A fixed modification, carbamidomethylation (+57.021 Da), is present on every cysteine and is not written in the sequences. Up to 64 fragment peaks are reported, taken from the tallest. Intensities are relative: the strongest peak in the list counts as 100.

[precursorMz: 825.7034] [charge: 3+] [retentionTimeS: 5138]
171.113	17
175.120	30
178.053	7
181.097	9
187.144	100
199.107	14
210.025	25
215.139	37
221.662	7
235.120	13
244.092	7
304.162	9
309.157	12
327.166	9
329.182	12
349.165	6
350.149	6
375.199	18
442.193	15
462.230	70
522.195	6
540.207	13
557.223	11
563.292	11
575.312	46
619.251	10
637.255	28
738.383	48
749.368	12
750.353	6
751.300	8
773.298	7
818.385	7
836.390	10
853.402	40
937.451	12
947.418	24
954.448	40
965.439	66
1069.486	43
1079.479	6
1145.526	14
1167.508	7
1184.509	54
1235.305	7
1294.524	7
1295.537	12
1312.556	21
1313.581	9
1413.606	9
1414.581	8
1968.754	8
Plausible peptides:
1. TLNPHN(deam)ASEPTQDDTDYLSAER, probability 0.95
Formula: C102H155N29O43 | Explained intensity: 85% | Backbone bonds with an ion: 18 of 21 | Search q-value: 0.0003 | Protein's organism: Leishmania tarentolae | Precursor neutral mass: 2474.088 Da
Assigned peaks:
a2+	187.144
y4+	462.230
b9+	965.439
y10+	1184.509
y6+	738.383
y5+	575.312
y9+	1069.486
y7+	853.402
y8+	954.448
b2+	215.139
y1+	175.120
internal PHN(deam)ASE	637.255
b9-H2O+	947.418
y11+	1312.556
y3+	375.199
internal PT-CO	171.113
internal PTQD	442.193
internal PT	199.107
b11-H2O+	1145.526
internal PH	235.120
b3+	329.182
y11-NH3+	1295.537
internal PTQ-H2O	309.157
b7+	749.368
internal PTQDD	557.223
b5+	563.292
b8+	836.390
internal PT-H2O	181.097
y12+	1413.606
internal PTQ	327.166
y2+	304.162
internal QD	244.092
b8-H2O+	818.385
internal NPH	349.165

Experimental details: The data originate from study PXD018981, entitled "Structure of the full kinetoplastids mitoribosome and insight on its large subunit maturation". Organisms in this study: Leishmania tarentolae and Trypanosoma cruzi cruzi. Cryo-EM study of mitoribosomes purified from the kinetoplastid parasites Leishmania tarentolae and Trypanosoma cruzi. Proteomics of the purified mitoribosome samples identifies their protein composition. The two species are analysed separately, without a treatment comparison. Digestion protease: trypsin. Mass spectrometer used: Q Exactive.